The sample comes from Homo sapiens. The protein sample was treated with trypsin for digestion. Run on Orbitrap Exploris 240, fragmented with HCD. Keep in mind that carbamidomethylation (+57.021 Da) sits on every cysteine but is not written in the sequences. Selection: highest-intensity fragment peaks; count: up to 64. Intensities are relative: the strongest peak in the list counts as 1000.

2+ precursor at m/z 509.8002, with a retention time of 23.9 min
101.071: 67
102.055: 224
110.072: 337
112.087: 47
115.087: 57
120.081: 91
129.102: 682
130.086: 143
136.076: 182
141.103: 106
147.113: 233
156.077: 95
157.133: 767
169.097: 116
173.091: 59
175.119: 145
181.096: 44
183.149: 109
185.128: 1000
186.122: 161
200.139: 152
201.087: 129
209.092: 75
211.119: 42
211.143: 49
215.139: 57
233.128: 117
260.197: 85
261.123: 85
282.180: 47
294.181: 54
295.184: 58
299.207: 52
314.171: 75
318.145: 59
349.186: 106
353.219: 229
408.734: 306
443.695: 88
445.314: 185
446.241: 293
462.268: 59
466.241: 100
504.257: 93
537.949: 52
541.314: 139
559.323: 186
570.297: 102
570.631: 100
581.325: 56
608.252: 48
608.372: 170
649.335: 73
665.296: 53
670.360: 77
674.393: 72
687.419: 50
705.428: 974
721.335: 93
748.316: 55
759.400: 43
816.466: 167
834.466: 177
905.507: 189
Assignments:
y1 +K: 147.113
y2 +I: 260.197
y4 +GK: 445.314
y5 +Y: 608.372
y6 +P: 705.428
y6++: 353.219
y7 +E: 834.466
y8 +A: 905.507
b2 +LA: 185.128
b3 +E: 314.171
b7: 759.400
y1-H2O: 129.102
y1-NH3: 130.086
y7-H2O: 816.466
y7-H2O++: 408.734
a2: 157.133
int. AE-CO: 173.091
int. GK: 186.122
int. AE: 201.087
int. PY-CO: 233.128
int. PY: 261.123
int. GKI: 299.207
int. PYG: 318.145
int. YGK: 349.186
int. PYGK: 446.241
int. YGKI: 462.268
int. PYGKI: 559.323
Imm-E: 102.055
Imm-Y: 136.076
First choice: LAEPYGKIK
Confidence: 99%
Formula: C48H79N11O13
Calculated monoisotopic mass: 1017.5859 Da
Precursor error: -0.0 ppm
Intensity explained: 70%
Bonds covered: 7 of 8
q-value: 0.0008
Source protein: Matrin-3 (MATR3, P43243)
Organism: Homo sapiens